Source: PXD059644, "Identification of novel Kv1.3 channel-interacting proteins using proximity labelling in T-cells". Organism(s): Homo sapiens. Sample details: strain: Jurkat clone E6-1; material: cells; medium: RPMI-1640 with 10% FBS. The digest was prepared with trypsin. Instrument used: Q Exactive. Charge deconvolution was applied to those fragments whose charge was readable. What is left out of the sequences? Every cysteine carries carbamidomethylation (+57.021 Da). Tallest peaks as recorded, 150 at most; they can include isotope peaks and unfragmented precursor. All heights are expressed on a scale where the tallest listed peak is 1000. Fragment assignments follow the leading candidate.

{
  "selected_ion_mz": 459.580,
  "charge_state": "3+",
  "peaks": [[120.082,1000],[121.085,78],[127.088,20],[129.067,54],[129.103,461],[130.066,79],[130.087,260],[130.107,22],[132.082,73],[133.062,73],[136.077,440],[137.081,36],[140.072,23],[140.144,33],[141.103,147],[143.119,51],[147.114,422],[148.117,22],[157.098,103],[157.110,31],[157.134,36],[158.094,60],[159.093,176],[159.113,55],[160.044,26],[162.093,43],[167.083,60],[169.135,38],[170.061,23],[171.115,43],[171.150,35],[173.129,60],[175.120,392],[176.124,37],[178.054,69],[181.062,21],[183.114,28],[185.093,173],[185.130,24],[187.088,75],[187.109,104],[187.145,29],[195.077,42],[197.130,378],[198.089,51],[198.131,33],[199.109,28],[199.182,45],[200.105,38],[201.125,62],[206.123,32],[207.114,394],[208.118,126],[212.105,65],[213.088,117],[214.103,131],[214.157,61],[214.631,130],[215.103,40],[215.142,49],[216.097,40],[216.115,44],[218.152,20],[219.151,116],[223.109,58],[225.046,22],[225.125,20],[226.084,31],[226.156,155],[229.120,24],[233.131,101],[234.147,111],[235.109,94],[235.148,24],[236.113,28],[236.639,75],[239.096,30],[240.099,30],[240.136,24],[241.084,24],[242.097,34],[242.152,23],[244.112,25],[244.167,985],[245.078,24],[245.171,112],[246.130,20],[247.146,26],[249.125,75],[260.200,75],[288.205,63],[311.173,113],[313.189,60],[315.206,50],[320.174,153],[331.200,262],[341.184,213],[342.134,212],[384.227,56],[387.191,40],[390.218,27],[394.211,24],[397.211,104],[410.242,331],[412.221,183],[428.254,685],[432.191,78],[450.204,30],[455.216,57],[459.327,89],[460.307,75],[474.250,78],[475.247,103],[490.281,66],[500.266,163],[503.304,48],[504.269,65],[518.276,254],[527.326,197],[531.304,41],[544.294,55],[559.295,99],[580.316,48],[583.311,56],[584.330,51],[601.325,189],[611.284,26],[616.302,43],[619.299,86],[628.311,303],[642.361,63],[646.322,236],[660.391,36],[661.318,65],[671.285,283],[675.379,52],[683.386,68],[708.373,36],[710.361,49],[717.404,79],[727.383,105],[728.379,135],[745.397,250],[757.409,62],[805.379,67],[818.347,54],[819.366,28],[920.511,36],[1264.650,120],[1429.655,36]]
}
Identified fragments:
* 147.114 = y1 +K
* 244.167 = y2 +P
* 171.115 = y3++ +P
* 428.254 = y4 +S
* 214.631 = y4++
* 200.105 = b2 +QA
* 475.247 = b9++
* 129.103 = y1-H2O
* 130.087 = y1-NH3
* 226.156 = y2-H2O
* 341.184 = y7-NH3++
* 580.316 = y11-H2O++
* 410.242 = b4-NH3
* 130.107 = y1-H2O isotope
* 148.117 = y1 isotope
* 245.171 = y2 isotope
Sequences that fit:
* QAVKDHNVGSPPK - 0.90
* QAVKDHNGVSPPK - 0.05
The peaks leave doubt about the order of one residue pair.
PTMs: none
Molecular formula: C59H97N19O19
Backbone bonds with an ion: 5 of 12
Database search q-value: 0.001
Protein: Bridge-like lipid transfer protein family member 3B (BLTP3B, A0JNW5)
Protein's organism: Homo sapiens
Order taken from the database: Q1-A2, V3-G9